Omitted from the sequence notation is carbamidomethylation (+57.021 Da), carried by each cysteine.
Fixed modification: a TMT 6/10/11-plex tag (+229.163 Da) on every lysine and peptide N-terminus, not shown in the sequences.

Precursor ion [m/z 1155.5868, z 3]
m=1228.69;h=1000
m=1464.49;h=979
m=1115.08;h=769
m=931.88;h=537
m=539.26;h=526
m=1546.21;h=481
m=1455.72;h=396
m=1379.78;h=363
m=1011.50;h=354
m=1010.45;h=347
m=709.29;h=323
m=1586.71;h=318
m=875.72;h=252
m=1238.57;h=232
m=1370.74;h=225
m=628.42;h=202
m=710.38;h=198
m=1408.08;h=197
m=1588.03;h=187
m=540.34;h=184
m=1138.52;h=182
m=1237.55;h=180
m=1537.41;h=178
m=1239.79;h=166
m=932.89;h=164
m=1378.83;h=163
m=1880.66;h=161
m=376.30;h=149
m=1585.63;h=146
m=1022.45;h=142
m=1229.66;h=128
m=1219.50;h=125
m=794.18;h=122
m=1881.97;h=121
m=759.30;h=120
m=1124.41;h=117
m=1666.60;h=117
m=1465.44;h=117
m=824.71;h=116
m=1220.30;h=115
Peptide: ISVVW[Trp->Kynurenin]NDDDSSTLTIYNANIDDAGIYK - less likely, 35%
Assigned peaks: 376.30 y1 | 539.26 y2 | 540.34 y2 iso1 | 628.42 b4 | 709.29 y4 | 1010.45 y7 | 1022.45 b16^2+ | 1237.55 y9 | 1378.83 b23^2+ | 1585.63 y12

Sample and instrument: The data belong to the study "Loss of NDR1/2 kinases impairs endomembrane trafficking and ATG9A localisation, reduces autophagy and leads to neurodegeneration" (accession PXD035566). This one is from Mus musculus. The sample: strain: C57BL/6J background; material: hippocampus; time: postnatal day 20; extract: total proteome (phospho-enrichment flow-through), high-pH reversed-phase fraction; tmt mix: 5 control and 5 Ndr1/2 double knockout hippocampi; fraction: high-pH fraction 4. For digestion, trypsin was used. The fragmentation method was CID, and the measurements were made on Orbitrap Eclipse. Fragment m/z values are accurate only to about 0.5.